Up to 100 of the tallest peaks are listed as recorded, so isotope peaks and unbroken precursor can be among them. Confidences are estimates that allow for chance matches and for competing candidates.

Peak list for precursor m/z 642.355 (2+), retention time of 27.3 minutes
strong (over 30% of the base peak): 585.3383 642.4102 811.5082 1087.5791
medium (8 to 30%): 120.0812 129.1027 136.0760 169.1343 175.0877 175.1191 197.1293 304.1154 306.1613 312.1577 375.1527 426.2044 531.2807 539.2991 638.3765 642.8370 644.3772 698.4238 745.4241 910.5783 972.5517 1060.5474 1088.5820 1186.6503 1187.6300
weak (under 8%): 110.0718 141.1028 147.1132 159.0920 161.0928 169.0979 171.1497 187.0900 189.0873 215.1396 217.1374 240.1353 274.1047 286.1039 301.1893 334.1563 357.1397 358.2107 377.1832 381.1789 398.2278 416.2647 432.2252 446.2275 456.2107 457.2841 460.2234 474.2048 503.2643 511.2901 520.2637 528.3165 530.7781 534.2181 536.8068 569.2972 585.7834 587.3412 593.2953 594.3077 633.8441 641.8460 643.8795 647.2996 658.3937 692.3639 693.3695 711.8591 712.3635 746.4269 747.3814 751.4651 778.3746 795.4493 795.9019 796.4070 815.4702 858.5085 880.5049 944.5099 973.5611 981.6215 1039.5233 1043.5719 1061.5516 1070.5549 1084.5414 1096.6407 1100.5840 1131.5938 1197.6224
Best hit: PVDNLTIDQLR, 99%
Modified residues: none; Elemental formula: C55H94N16O19; Theoretical neutral mass: 1282.6881 Da; Share of listed intensity explained: 23%; Backbone bonds with an ion: 8 of 10; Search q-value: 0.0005; Taxon: Nitratidesulfovibrio vulgaris; Observed mass: 1282.695 Da; Termini: one end was not made by the enzyme
Identified fragments: 1087.58 y9; 169.13 a2; 745.42 y6; 1088.58 y9 iso1; 175.12 y1; 972.55 y8; 312.16 b3; 197.13 b2; 644.38 y5; 426.20 b4; 1186.65 y10; 858.51 y7; 416.26 y3; 746.43 y6 iso1; 633.84 precursor-NH3(2+); 1070.55 y9-NH3; 973.56 y8 iso1

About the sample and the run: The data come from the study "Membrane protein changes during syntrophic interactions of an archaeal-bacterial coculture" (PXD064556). Species listed for the study: Nitratidesulfovibrio vulgaris str. Hildenborough and Methanococcus maripaludis S2. Conditions of this sample: material: whole cells; medium: CCMA medium, anaerobic, 37 °C; time: stationary phase. The protease used was trypsin. Setup: Orbitrap Exploris 480, HCD.